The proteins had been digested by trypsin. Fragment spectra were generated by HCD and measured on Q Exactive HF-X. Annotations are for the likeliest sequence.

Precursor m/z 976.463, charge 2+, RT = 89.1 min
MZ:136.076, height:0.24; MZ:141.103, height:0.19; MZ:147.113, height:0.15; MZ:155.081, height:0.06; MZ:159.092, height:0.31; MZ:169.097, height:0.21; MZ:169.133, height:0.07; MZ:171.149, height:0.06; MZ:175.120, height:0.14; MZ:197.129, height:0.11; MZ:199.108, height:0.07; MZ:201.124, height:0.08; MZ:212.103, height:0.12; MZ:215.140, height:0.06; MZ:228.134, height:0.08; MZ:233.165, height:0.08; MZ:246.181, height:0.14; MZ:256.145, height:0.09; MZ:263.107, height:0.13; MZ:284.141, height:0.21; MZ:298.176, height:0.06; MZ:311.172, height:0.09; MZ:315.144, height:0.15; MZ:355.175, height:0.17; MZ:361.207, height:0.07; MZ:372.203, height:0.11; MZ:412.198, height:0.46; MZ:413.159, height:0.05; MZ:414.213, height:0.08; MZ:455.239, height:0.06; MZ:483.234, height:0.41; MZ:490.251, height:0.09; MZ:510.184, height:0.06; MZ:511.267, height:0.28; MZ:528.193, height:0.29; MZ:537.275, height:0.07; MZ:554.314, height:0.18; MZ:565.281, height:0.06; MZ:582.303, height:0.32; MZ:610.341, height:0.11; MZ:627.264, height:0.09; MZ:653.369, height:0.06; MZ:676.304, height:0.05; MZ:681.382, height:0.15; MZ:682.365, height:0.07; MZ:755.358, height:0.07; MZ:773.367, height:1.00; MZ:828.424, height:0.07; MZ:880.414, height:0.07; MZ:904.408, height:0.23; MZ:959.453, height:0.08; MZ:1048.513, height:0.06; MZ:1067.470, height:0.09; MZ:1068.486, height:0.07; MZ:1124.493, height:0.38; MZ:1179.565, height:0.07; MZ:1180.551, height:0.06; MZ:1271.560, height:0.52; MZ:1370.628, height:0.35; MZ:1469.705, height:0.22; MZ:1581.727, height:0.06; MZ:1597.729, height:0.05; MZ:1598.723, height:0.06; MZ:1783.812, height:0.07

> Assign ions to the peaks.
147.113 -> y1, 246.181 -> y2, 361.207 -> y3, 490.251 -> y4, 773.367 -> y7, 904.408 -> y8, 1067.470 -> y9, 1124.493 -> y10, 1271.560 -> y11, 1370.628 -> y12, 1469.705 -> y13, 169.097 -> b2, 355.175 -> b3, 483.234 -> b4, 582.303 -> b5, 1179.565 -> b10, 755.358 -> y7-H2O, 565.281 -> b5-NH3, 141.103 -> a2, 455.239 -> a4, 155.081 -> internal-PG, 228.134 -> internal-QV, 256.145 -> internal-PW-CO, 284.141 -> internal-PW, 315.144 -> internal-WQ, 412.198 -> internal-PWQ, 414.213 -> internal-WQV, 511.267 -> internal-PWQV, 528.193 -> internal-PGEED, 627.264 -> internal-PGEEDV, 136.076 -> imm Y, 159.092 -> imm W

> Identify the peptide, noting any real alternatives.
APWQVVFGYMPGEEDVK 99%

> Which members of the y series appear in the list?
y1, y2, y3, y4, y7, y8, y9, y10, y11, y12 and y13.